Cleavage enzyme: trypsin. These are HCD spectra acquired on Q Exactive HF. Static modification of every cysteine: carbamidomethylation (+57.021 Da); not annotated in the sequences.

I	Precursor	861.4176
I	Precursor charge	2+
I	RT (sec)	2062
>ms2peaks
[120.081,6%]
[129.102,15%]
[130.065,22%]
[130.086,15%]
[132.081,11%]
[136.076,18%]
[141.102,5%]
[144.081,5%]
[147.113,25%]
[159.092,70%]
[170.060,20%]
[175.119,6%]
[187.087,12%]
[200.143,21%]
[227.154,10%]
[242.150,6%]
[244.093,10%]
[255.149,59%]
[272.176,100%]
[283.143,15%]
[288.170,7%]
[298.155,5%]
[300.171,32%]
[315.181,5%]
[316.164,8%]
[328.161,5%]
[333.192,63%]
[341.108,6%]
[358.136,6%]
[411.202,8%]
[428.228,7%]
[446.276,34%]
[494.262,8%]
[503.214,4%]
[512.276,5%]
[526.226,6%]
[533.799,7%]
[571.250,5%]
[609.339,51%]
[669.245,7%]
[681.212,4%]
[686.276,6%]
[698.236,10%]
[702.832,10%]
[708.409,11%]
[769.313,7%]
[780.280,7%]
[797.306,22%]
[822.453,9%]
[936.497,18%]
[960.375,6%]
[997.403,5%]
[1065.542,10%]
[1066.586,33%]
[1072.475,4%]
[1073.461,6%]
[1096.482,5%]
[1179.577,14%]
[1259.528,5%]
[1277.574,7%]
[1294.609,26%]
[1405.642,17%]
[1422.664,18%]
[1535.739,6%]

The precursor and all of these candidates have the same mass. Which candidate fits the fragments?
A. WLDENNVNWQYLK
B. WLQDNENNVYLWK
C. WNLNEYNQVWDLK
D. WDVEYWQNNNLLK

Selected: B, WLQDNENNVYLWK. In terms of matched b and y ions, the counts are 4 for A, 14 for B, 3 for C and 2 for D.

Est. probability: 0.99
Fragment annotation: {"y1-H2O": 129.102, "y1-NH3": 130.086, "imm Y": 136.076, "y1": 147.113, "imm W": 159.092, "LQ internal": 242.150, "QD internal": 244.093, "a2": 272.176, "b2": 300.171, "y2-H2O": 315.181, "y2-NH3": 316.164, "NNV internal": 328.161, "y2": 333.192, "QDN internal": 358.136, "b3-NH3": 411.202, "b3": 428.228, "y3": 446.276, "b4-NH3": 526.226, "y4": 609.339, "y11-H2O 2+": 702.832, "y5": 708.409, "b6-NH3": 769.313, "y6": 822.453, "y7": 936.497, "b8-NH3": 997.403, "y8": 1065.542, "b9-NH3": 1096.482, "y9": 1179.577, "b10-NH3": 1259.528, "y10-NH3": 1277.574, "y10": 1294.609, "y11-NH3": 1405.642, "y11": 1422.664, "y12": 1535.739}